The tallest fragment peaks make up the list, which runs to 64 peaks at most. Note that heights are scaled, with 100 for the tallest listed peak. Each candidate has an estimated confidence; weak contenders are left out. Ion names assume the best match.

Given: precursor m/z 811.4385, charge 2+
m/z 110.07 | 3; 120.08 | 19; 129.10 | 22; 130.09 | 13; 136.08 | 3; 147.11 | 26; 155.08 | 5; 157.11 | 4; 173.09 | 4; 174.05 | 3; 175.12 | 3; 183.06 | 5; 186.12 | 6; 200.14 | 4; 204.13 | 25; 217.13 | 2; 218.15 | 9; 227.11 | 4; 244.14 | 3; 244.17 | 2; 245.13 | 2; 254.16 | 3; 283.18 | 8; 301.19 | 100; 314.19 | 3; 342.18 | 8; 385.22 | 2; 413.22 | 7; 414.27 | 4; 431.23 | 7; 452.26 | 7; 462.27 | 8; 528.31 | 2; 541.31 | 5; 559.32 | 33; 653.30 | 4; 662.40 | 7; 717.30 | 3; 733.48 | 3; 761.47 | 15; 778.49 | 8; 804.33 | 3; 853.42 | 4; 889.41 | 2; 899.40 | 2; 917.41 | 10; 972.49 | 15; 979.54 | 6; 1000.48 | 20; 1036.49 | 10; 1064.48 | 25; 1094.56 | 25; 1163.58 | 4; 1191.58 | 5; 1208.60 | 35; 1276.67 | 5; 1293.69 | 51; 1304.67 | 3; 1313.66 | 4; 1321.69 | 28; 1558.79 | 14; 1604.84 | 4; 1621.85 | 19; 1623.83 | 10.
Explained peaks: y1+ +K at 147.11, y2+ +G at 204.13, y3+ +P at 301.19, y4+ +L at 414.27, y5+ +N at 528.31, b2+ +RP at 254.16, b4+ +PT at 452.26, b6+ +PL at 662.40, b7+ +V at 761.47, b8+ +W(diox) at 979.54, b9+ +D at 1094.56, b10+ +N at 1208.60, b11+ +L at 1321.69, y1-H2O+ at 129.10, y1-NH3+ at 130.09, y2-H2O+ at 186.12, y3-H2O+ at 283.18, b10-NH3+ at 1191.58, b11-NH3+ at 1304.67, a11+ at 1293.69, internal PG at 155.08, internal LVW(diox) at 431.23
ID: RPPTPLVW(diox)DNLPGK - very likely
Formula: C74H116N20O21; Theoretical neutral mass: 1620.8624 Da; Matched intensity: 57%; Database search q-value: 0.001; Protein's organism: Spodoptera frugiperda; Precursor neutral mass: 1620.862 Da; Order not fixed by the main ion series: R1-P2, P3-T4, P5-L6

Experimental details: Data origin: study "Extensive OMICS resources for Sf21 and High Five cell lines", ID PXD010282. Species in the dataset: Spodoptera frugiperda and Trichoplusia ni. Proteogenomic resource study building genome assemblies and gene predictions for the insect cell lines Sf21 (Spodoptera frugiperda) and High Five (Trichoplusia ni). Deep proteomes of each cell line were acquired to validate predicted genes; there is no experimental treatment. Recorded for this sample: strain: Sf21; material: cells; extract: tryptic peptides, high pH reversed-phase prefractionated; method: MaxQuant Andromeda peak list, HCD FTMS. The protein sample was treated with trypsin for digestion. Fragment m/z values are singly charged equivalents where a charge could be assigned, and as recorded otherwise.